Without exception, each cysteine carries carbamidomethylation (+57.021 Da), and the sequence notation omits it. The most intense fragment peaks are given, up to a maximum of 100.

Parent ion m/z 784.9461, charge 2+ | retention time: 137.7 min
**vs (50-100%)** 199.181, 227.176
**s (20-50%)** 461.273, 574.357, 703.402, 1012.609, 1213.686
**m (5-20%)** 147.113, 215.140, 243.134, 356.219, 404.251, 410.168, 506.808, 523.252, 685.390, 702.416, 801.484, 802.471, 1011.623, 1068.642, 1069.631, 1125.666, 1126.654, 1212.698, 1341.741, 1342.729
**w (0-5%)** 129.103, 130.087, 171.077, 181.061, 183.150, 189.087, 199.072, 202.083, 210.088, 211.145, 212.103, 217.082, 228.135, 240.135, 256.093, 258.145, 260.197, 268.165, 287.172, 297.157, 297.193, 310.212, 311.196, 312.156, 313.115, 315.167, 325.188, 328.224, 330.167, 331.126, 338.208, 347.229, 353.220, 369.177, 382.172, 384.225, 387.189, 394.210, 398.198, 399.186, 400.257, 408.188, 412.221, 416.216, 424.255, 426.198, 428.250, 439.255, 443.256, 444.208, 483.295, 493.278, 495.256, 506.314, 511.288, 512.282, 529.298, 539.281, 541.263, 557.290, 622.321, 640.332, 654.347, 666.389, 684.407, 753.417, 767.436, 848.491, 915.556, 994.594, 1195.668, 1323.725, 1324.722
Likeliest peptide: LLESGGPLVQ(deam)LGGSLK
Match confidence: highly likely, 95%
Modifications: deamidation on Q10 | Elemental formula: C70H121N17O23 | Share of listed intensity explained: 75% | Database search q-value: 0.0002 | Neutral mass: 1567.878 Da
Interpreted peaks:
ion	m/z
y1-H2O	129.103
y1-NH3	130.087
y1	147.113
PL-CO internal	183.150
ES-CO internal	189.087
ES-H2O internal	199.072
a2	199.181
SGG internal	202.083
PL internal	211.145
GGP internal	212.103
LE-CO internal	215.140
ES internal	217.082
b2	227.176
LGG internal	228.135
GSL-H2O internal	240.135
LE internal	243.134
GSL internal	258.145
y2	260.197
GPL internal	268.165
PLV internal	310.212
LES-H2O internal	312.156
LGGS internal	315.167
GGPL internal	325.188
a3	328.224
LES internal	330.167
ESGG internal	331.126
b3-H2O	338.208
y3	347.229
b3	356.219
LESG internal	387.189
y4	404.251
PLVQ(deam) internal	439.255
b4	443.256
y5	461.273
y10(2+)	506.808
a6	529.298
b6-H2O	539.281
b6	557.290
y6	574.357
b7	654.347
y7-H2O	685.390
y7	703.402
b8	767.436
y8	802.471
b9-H2O	848.491
y9	915.556
y10-H2O	994.594
y10	1012.609
y11	1069.631
y12	1126.654
y13-H2O	1195.668
y13	1213.686
y14-H2O	1324.722
y14	1342.729

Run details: Cleaved with trypsin. Spectra were acquired by HCD fragmentation; the instrument was Q Exactive HF.